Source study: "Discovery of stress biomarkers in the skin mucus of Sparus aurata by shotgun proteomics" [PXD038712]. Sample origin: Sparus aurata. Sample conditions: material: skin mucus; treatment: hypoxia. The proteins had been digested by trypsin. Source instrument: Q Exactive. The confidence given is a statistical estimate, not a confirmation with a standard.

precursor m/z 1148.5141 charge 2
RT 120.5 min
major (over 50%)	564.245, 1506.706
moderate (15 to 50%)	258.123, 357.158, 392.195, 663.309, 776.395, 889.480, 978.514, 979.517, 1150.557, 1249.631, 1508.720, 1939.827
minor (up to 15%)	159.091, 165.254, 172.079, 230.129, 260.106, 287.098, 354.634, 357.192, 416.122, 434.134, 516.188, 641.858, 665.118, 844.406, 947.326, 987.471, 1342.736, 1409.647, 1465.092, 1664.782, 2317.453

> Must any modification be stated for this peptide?
Yes. What should be reported: carbamidomethylation on C4, carbamidomethylation on C9 and carbamidomethylation on C11.

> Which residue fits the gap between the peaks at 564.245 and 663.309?
Measured gap 99.064 versus residue mass 99.068: a match to valine (V).

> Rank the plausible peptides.
WAVC(cam)DGTPC(cam)VC(cam)TILVGDNMK, probability 99%

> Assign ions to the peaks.
  1506.71 y13
  564.25 y5
  776.40 y7
  258.12 b2
  1150.56 y10
  663.31 y6
  1249.63 y11
  357.16 int. PC(cam)V
  1939.83 y17
  392.20 y3
  889.48 y8
  230.13 a2
  260.11 int. VC(cam)
  357.19 b3
  1409.65 y12
  1664.78 y15
  159.09 immonium W
  434.13 int. C(cam)DGT
  287.10 int. GDN

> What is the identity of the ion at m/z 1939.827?
Ion: y17. m/z: 1939.827. Corresponds to the last 17 residues (CDGTPCVCTILVGDNMK), charge 1+.

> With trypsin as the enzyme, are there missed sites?
Zero.